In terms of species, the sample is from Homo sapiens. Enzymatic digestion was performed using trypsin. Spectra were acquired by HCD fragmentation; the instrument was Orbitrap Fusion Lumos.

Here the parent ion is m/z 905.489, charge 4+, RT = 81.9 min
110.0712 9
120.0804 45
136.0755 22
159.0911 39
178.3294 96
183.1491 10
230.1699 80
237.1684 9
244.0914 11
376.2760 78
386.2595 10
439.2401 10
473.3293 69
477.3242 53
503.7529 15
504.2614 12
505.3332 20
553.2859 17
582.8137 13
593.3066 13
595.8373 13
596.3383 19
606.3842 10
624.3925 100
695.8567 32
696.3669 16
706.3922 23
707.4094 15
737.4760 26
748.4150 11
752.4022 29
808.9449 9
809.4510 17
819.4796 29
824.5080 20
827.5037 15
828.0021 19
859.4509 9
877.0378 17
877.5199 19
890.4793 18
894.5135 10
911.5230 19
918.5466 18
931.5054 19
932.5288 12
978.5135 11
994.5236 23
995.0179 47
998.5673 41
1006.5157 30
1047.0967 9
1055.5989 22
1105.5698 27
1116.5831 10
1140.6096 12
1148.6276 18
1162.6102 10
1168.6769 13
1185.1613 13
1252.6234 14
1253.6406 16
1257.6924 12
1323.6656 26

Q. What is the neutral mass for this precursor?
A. Take the m/z, subtract 1.00728, multiply what remains by 4, and you get 3617.927 Da.

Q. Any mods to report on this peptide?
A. Yes, this peptide carries a TMT 6/10/11-plex tag on K2, a TMT 6/10/11-plex tag on K15 and a TMT 6/10/11-plex tag on K25.

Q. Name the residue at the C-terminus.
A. Lysine [K].

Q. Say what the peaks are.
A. 376.2760 -> y1 +K(tmt), 477.3242 -> y2 +T, 624.3925 -> y3 +F, 737.4760 -> y4 +I, 824.5080 -> y5 +S, 911.5230 -> y6 +S, 998.5673 -> y7 +S, 1168.6769 -> y9 +GL, 827.5037 -> y11^2 +K(tmt)Q, 877.0378 -> y12^2 +V, 1055.5989 -> y15^2 +NNE, 1148.6276 -> y16^2 +W, 1257.6924 -> y18^2 +FA, 505.3332 -> b2 +FK(tmt), 748.4150 -> b4 +NE, 439.2401 -> b5^2 +E, 1006.5157 -> b6 +E, 503.7529 -> b6^2, 1105.5698 -> b7 +V, 553.2859 -> b7^2, 1252.6234 -> b8 +F, 1323.6656 -> b9 +A, 606.3842 -> y3-H2O, 894.5135 -> y6-NH3, 1047.0967 -> y15-NH3^2, 859.4509 -> b5-H2O, 978.5135 -> a6, 244.0914 -> internal-NE, 504.2614 -> internal-VFAW, 120.0804 -> imm(F), 159.0911 -> imm(W), 230.1699 -> cleaved tag, 828.0021 -> y11^2 iso1

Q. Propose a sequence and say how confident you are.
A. FK(tmt)NEEEVFAWNNEVK(tmt)QGLSSSIFTK(tmt) [99%]

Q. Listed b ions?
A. b2, b4, b5, b6, b7, b8 and b9.

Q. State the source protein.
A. Alpha-aminoadipic semialdehyde dehydrogenase (ALDH7A1, P49419), residues 438 to 462.

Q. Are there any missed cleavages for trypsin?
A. 2, C-terminal to K2 and K15.

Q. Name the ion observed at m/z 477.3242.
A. Ion: y2. m/z: 477.3242. Corresponds to the last 2 residues (TK), charge 1+.